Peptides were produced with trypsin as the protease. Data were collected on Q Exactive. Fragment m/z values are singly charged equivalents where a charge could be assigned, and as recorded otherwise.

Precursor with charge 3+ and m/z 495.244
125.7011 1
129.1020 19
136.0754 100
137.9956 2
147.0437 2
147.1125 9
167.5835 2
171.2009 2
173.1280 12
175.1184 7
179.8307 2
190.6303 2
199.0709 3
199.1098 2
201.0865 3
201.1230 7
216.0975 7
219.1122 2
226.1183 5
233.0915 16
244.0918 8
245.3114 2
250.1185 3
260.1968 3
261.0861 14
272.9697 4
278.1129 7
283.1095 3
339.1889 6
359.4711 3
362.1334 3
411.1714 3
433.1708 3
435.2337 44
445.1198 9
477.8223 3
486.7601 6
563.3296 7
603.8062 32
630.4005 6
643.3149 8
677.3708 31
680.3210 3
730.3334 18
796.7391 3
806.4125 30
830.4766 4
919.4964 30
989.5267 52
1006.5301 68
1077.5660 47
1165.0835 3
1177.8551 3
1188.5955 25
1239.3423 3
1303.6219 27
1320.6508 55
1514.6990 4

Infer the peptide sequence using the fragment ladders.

A precursor at m/z 495.244 with charge 3+ means a neutral mass of 1482.710 Da.

Start at 19.018 (water plus a proton) and follow the y series from the C-terminus:
y1 175.1184: +156.1006 = R
y3 435.2337: +260.1153 = a gap that may be L/I + M(+15.99), or P + Y (this step gives no order)
y4 563.3296: +128.0959 = K
y5 677.3708: +114.0412 = N
y6 806.4125: +129.0417 = E
y7 919.4964: +113.0839 = L/I
y8 1006.5301: +87.0337 = S
y9 1077.5660: +71.0359 = A
y11 1320.6508: +243.0848 = a gap that may be D + Q, or E + N, or G + W (this step gives no order)
From the last y ion up to MH+: 163.07 = Y

These steps get as far as Y{243.0848}ASLENK{260.1153}R, leaving the gaps open. I and L are not distinguished.

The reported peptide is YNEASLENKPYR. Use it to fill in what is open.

The gap of 243.0848 is NE, calculated 243.086.
The gap of 260.1153 is PY, calculated 260.116.
Whole peptide: calculated 1482.710 Da, measured 1482.710.

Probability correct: 99%
Marked peaks: imm Y (136.0754); int(SL-CO) (173.1280); y1 (175.1184); int(EA) (201.0865); int(SL) (201.1230); int(NE-CO) (216.0975); int(NE) (244.0918); a2 (250.1185); b2-NH3 (261.0861); b2 (278.1129); y5²⁺ (339.1889); y3 (435.2337); y4 (563.3296); y10²⁺ (603.8062); y5 (677.3708); y6 (806.4125); y7 (919.4964); y8 (1006.5301); y9 (1077.5660); y10-H2O (1188.5955); y11-NH3 (1303.6219); y11 (1320.6508)